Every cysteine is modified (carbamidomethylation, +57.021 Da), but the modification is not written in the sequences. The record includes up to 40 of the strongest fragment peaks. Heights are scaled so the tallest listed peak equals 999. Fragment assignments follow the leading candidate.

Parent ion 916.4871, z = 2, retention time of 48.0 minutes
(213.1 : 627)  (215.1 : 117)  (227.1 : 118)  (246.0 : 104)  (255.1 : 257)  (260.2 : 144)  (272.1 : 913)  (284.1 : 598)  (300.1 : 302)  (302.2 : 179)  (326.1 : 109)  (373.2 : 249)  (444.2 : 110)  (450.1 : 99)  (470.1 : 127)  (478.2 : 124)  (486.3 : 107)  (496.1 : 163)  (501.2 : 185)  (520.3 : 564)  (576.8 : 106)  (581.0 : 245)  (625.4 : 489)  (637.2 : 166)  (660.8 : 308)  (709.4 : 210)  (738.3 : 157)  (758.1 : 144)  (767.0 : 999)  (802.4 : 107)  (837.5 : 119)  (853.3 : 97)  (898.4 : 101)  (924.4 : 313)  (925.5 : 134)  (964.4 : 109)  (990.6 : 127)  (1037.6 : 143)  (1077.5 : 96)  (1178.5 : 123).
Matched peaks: 260.2 = y2 | 272.1 = a2 | 300.1 = b2 | 373.2 = y3 | 444.2 = y4 | 576.8 = y11++ | 625.4 = y12++ | 660.8 = y13++ | 709.4 = y7 | 767.0 = y15++ | 837.5 = y8 | 924.4 = y9 | 925.5 = y9 13C | 1037.6 = y10
Peptide matches:
* WIPDAPDLSQGAHALLK: 99%
PTMs: none | Precursor mass error: -1.7 ppm | Explained intensity: 48% | Bond coverage: 11 of 16 | Protein's organism: Bacillus subtilis | Neutral mass: 1830.960 Da | Residues whose order the peaks leave open: W1-I2, P3-D4, G11-H13, L16-K17

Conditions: The sample was sourced from Bacillus subtilis subsp. subtilis NCIB 3610 = ATCC 6051 = DSM 10. Conditions of this sample: strain: NCIB 3610; material: pellicle biofilm cells; time: 32 h. Digestion: trypsin. These are HCD spectra. The fragment scans are low resolution (about ±0.5 m/z).